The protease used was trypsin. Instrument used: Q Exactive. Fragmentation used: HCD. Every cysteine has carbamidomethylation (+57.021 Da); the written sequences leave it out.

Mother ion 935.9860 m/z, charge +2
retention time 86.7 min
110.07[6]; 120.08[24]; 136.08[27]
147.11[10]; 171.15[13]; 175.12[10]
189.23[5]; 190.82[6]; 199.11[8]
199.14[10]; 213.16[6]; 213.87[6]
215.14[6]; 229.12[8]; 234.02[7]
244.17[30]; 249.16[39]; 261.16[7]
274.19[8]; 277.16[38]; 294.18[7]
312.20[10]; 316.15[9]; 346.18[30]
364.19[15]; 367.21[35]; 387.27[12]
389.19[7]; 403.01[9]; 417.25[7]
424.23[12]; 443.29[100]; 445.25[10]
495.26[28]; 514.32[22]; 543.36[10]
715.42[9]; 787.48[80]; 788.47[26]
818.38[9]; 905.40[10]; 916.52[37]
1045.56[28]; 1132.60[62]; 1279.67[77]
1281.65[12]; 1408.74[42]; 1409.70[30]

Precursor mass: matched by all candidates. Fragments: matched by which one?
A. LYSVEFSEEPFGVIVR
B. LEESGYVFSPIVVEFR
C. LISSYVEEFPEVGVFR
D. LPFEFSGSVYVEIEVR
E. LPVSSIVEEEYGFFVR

LYSVEFSEEPFGVIVR (A). b and y ion matches: 11 for A, 1 for B, 1 for C, 2 for D and 2 for E.

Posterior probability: 99%
Assignments:
- y1, 175.12
- y2, 274.19
- y3, 387.27
- y5, 543.36
- y7, 787.48
- y8, 916.52
- y9, 1045.56
- y10, 1132.60
- y11, 1279.67
- b2, 277.16
- b3, 364.19
- b3-H2O, 346.18
- b4-H2O, 445.25
- a2, 249.16
- internal VI, 213.16
- internal VE, 229.12
- internal SVE, 316.15
- internal FGVI, 417.25
- F immonium, 120.08
- Y immonium, 136.08